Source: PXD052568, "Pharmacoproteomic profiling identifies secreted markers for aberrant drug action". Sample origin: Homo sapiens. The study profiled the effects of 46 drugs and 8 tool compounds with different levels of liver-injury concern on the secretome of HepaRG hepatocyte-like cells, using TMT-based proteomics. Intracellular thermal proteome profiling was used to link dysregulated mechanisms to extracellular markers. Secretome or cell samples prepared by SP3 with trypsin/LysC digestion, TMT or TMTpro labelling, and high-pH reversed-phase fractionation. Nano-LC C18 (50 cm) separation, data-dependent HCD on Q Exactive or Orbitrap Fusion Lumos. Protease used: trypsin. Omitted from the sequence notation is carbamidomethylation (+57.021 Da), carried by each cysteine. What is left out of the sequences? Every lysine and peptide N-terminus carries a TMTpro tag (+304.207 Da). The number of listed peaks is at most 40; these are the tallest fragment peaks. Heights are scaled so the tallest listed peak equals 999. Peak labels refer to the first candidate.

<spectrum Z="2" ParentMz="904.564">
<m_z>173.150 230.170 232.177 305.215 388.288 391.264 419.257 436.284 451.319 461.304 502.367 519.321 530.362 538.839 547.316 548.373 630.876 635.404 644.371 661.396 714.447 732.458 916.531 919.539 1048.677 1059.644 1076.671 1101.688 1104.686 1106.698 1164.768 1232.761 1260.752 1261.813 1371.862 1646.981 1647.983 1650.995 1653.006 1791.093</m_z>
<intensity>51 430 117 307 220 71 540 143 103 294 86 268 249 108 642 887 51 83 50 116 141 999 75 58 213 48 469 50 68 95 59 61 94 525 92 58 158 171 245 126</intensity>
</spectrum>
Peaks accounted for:
mz,ion
451.319,y1
548.373,y2
635.404,y3
732.458,y4
1164.768,y5
1261.813,y6
419.257,b1
547.316,b2
644.371,b3
1076.671,b4
538.839,b4++
1260.752,b6
630.876,b6++
530.362,y2-H2O
714.447,y4-H2O
1371.862,y7-H2O
1059.644,b4-NH3
391.264,a1
519.321,a2
1048.677,a4
1232.761,a6
305.215,whole tag
Peptide: NQPKPSPK (very high, 99%)
Modified residues: only the fixed ones | Elemental formula: C63[13C]21H141N15[15N]6O21 | Intensity explained: 70% | Bonds covered: 7 of 7 | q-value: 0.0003 | Organism: Homo sapiens | Residues whose order the peaks leave open: none